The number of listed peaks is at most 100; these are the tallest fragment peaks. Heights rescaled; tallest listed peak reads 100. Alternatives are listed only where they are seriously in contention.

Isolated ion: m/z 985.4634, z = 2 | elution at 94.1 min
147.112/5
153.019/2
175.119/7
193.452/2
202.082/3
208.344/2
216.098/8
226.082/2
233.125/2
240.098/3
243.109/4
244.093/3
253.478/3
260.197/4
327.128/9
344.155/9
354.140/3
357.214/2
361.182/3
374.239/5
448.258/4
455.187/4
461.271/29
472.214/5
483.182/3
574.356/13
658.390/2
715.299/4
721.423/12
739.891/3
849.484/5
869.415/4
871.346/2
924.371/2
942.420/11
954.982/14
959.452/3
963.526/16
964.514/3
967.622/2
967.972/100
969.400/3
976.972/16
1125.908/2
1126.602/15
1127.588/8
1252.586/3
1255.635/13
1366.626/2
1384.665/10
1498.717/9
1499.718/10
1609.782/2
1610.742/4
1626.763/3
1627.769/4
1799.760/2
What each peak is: 147.112 is y1 +K, 260.197 is y2 +L, 374.239 is y3 +N, 461.271 is y4 +S, 574.356 is y5 +L, 721.423 is y6 +F, 849.484 is y7 +Q, 963.526 is y8 +N, 1255.635 is y10 +EY, 1384.665 is y11 +E, 1498.717 is y12 +N, 1626.763 is y13 +Q, 216.098 is b2 +TN, 344.155 is b3 +Q, 472.214 is b4 +Q, 715.299 is b6 +NE, 357.214 is y3-NH3, 327.128 is b3-NH3, 455.187 is b4-NH3, 202.082 is int. SN, 226.082 is int. NE-H2O, 243.109 is int. NQ, 244.093 is int. NE, 1499.718 is y12 isotope, 1627.769 is y13 isotope
Putative peptide: TNQQNEEYNQFLSNLK
Reliability: near certain
Modifications: none; Monoisotopic mass: 1968.9177 Da; Error: -2.8 ppm; Bond coverage: 13 of 15; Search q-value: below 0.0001; Order taken from the database: T1-N2, E7-Y8

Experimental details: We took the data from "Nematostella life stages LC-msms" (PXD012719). The sample analysed here came from Nematostella vectensis. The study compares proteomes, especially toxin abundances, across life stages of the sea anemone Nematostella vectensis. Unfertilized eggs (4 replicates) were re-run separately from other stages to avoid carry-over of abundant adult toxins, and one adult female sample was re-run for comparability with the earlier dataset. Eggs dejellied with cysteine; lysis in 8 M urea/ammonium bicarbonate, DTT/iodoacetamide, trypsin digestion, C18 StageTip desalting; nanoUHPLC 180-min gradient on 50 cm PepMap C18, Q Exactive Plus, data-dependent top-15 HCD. Digestion enzyme: trypsin. MS/MS fragmentation: HCD.